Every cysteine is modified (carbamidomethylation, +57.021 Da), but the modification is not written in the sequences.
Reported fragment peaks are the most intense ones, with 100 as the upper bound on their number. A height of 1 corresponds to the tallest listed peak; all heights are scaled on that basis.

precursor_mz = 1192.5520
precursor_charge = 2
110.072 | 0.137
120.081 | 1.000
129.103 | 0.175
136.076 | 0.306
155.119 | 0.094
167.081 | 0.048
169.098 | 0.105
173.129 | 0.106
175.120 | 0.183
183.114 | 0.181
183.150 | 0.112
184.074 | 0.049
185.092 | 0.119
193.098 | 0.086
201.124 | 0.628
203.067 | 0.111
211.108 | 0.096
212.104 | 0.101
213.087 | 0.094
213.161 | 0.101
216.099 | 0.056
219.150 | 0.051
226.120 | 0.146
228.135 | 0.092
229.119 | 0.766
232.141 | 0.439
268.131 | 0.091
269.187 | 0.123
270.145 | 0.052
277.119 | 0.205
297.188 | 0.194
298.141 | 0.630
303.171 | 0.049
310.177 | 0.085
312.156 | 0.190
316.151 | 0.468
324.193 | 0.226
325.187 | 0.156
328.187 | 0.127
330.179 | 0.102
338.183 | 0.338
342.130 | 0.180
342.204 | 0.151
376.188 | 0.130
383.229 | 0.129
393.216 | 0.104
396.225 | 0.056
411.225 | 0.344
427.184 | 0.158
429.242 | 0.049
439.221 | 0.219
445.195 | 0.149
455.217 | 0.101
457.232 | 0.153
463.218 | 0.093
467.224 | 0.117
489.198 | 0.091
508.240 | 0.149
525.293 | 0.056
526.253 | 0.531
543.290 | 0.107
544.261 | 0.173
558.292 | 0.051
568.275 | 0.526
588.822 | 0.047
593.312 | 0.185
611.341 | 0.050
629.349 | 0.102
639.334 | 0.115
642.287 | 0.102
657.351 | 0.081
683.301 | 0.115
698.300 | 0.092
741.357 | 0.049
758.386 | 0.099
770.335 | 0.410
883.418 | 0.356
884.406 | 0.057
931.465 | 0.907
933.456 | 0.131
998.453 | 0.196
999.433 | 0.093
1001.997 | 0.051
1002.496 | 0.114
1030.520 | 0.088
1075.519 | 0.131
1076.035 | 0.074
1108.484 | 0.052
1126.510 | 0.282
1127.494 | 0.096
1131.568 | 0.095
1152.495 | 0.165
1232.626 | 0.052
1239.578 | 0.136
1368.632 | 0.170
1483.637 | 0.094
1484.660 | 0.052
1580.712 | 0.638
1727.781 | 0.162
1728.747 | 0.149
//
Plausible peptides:
#1 EVLDSIFPDEIQDISDTEYR (90%)
Mods: none; Chemical formula: C104H158N24O40; Monoisotopic mass: 2383.1067 Da; Intensity explained: 58%; Backbone bonds with an ion: 17 of 19; Protein: RWD domain-containing protein (NCU09381, Q7SCW3); Residues: 11-30; Organism: Neurospora crassa; Neutral mass: 2383.089 Da; Order not shown by the fragments: E1-V2, P8-D9
Fragment matches: 120.081 = imm. F, 136.076 = imm. Y, 175.120 = y(1), 185.092 = PD-CO internal, 201.124 = a(2), 203.067 = DS internal, 211.108 = b(2)-H2O, 213.087 = PD internal, 213.161 = VL internal, 229.119 = b(2), 298.141 = LDS-H2O internal, 316.151 = LDS internal, 324.193 = b(3)-H2O, 328.187 = VLD internal, 338.183 = y(2), 342.130 = PDE internal, 342.204 = b(3), 439.221 = b(4)-H2O, 455.217 = PDEI internal, 457.232 = b(4), 463.218 = DSIF internal, 467.224 = y(3), 489.198 = FPDE internal, 526.253 = b(5)-H2O, 544.261 = b(5), 568.275 = y(4), 629.349 = a(6), 639.334 = b(6)-H2O, 657.351 = b(6), 683.301 = y(5), 698.300 = PDEIQD internal, 770.335 = y(6), 883.418 = y(7), 998.453 = y(8), 1108.484 = y(9)-H2O, 1126.510 = y(9), 1239.578 = y(10), 1368.632 = y(11), 1580.712 = y(13), 1727.781 = y(14)

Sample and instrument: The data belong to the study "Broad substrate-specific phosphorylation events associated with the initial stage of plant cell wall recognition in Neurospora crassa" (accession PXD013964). Source organism: Neurospora crassa. Sample details: strain: FGSC 2489; genotype: wild type; medium: Vogel's salts, pre-grown on 2% sucrose; treatment: cellobiose; dose: 0.5%; time: 2 minute. Digestion was done with trypsin. Source instrument: Q Exactive.